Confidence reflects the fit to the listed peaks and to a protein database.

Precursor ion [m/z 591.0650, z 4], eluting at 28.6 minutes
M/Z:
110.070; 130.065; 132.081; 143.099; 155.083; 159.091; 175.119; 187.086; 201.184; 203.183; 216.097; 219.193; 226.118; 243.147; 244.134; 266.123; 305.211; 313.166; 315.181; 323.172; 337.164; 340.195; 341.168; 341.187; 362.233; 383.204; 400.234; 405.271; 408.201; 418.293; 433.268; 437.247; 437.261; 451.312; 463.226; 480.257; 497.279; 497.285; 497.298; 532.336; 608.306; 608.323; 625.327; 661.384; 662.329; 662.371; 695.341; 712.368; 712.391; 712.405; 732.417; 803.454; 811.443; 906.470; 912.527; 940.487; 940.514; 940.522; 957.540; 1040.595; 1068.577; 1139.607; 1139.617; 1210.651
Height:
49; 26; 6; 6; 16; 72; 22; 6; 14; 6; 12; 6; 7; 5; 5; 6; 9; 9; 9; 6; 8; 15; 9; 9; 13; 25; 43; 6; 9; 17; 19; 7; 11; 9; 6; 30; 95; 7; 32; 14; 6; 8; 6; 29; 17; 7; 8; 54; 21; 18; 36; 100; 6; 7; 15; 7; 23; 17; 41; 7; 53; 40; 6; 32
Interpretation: [iTRAQ8plex]-GAVEAAHQAAPGWVSQPPGAR
Confidence in the match: 0.99
Molecular formula: C97[13C]7H161N32[15N]O30
Share of listed intensity explained: 61%
Backbone bonds with an ion: 15 of 20
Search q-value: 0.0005
Protein: Aldehyde dehydrogenase domain-containing protein (ALDH16A1, A0ABI7Z6V8)
Position in protein: 568-588
Neutral mass: 2360.231 Da
Peak annotations:
- y1, 175.12
- y4, 400.23
- y5, 497.29
- y7, 712.37
- y8, 811.44
- b1, 362.23
- b2, 433.27
- b3, 532.34
- b4, 661.38
- b5, 732.42
- b6, 803.45
- b7, 940.51
- b8, 1068.58
- b9, 1139.61
- b10, 1210.65
- y4-NH3, 383.20
- y5-NH3, 480.26
- y6-NH3, 608.32
- y7-NH3, 695.34
- a2, 405.27
- int PG, 155.08
- int SQ, 216.10
- int QP, 226.12
- int HQ, 266.12
- int QPP, 323.17
- int AHQ, 337.16
- int AAHQ, 408.20
- immonium H, 110.07
- immonium W, 159.09
- whole tag, 305.21

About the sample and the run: The biological material was derived from Felis catus. Experimental condition: time: 7 days post-infection. Cleavage enzyme: trypsin. Run on TripleTOF 5600.